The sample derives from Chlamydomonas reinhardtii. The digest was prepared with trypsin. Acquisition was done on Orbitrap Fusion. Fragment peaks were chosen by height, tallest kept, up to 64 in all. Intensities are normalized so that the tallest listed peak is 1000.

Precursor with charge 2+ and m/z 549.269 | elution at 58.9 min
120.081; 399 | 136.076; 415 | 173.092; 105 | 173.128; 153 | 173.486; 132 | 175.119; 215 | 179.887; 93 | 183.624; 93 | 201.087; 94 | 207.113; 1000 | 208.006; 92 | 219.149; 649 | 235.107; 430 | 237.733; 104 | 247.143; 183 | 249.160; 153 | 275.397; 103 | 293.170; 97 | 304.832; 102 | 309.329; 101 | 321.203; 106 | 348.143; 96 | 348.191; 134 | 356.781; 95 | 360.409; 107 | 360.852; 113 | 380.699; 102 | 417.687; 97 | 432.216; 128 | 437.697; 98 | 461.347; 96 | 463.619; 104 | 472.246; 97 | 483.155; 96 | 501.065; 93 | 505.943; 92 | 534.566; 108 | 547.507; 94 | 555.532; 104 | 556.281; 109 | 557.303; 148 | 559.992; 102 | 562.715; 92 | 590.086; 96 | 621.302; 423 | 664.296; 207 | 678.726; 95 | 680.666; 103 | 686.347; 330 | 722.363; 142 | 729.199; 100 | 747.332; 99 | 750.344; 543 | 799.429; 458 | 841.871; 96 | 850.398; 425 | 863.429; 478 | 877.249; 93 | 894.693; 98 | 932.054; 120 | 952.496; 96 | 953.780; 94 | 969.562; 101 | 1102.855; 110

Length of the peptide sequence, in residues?
9 amino acid residues.

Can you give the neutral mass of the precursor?
1096.523 Da, the result of (m/z minus 1.00728) times 2.

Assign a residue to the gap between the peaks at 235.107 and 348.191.
Delta = 113.084; match: leucine or isoleucine (L/I) (residue mass 113.084).

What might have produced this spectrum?
AYLEAM[Oxidation]LDR
Estimated confidence: 99%

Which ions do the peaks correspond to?
136.08 (imm Y); 175.12 (y1+); 207.11 (a2+); 235.11 (b2+); 348.19 (b3+); 432.22 (y7++); 557.30 (y5-CH4SO+); 621.30 (y5+); 686.35 (y6-CH4SO+); 750.34 (y6+); 799.43 (y7-CH4SO+); 863.43 (y7+)

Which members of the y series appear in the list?
y1, y5, y6 and y7.

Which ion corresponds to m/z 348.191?
It is b3+ at m/z 348.191: the first 3 residues (AYL), charge 1+.

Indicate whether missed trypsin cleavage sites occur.
None were missed.